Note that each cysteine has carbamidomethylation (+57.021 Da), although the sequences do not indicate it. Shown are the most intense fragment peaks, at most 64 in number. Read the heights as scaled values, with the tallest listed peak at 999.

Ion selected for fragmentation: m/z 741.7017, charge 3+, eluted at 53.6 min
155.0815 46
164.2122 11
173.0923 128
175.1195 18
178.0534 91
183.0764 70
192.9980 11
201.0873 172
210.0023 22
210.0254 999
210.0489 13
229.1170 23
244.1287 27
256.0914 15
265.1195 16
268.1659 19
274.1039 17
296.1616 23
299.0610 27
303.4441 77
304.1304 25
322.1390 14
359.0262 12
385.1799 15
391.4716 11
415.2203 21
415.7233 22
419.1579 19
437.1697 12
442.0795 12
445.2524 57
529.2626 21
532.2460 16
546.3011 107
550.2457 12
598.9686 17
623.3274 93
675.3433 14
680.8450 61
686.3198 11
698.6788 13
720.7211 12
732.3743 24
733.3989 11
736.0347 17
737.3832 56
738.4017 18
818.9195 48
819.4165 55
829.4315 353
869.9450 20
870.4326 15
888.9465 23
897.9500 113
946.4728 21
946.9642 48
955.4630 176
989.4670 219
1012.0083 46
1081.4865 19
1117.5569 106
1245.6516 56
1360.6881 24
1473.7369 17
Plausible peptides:
  EAIDGTYIDKKCPWTGNVR, 99%
Chemical formula: C97H151N27O31S
Precursor error: +1.9 ppm
Explained intensity: 59%
Cleavages seen: 14 of 18
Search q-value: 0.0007
Protein: Small ribosomal subunit protein uS17 (Dvir\GJ21555, A0A0Q9WB93)
Protein's organism: Drosophila virilis
Order not fixed by the main ion series: E1-A2, G5-T6, G16-V18
Assignments: y1+ at 175.1195; y4+ at 445.2524; y5+ at 546.3011; y6+ at 732.3743; y7+ at 829.4315; y7++ at 415.2203; y8+ at 989.4670; y9+ at 1117.5569; y10+ at 1245.6516; y10++ at 623.3274; y11+ at 1360.6881; y11++ at 680.8450; y12++ at 737.3832; y13++ at 818.9195; y15++ at 897.9500; y16++ at 955.4630; y17++ at 1012.0083; b2+ at 201.0873; y15-H2O++ at 888.9465; y16-H2O++ at 946.4728; y16-NH3++ at 946.9642; b2-H2O+ at 183.0764; b3-H2O+ at 296.1616; a2+ at 173.0923; precursor-NH3+++ at 736.0347; int ID at 229.1170; int DK at 244.1287; int DGT-H2O at 256.0914; int TY at 265.1195; int DGT at 274.1039; int GTY-H2O at 304.1304; int GTY at 322.1390; int DGTY at 437.1697; y7++ M+1 at 415.7233; y13++ M+1 at 819.4165

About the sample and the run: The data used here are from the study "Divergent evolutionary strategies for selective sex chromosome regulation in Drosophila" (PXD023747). The origin of the sample is Drosophila virilis. FLAG pull-down; on-bead trypsin digestion, reduction, alkylation, desalting; Ultimate 3000 nanoLC, 15 cm ReproSil C18-AQ column, 50-min acetonitrile gradient; Q Exactive HF, data-dependent top-10 acquisition, label-free. Recorded for this sample: treatment: FLAG pull-down of MSL2vir-FLAG; extract: anti-FLAG affinity purification, on-bead tryptic digest. Protease used: trypsin. Acquisition details: instrument Q Exactive HF, fragmentation HCD.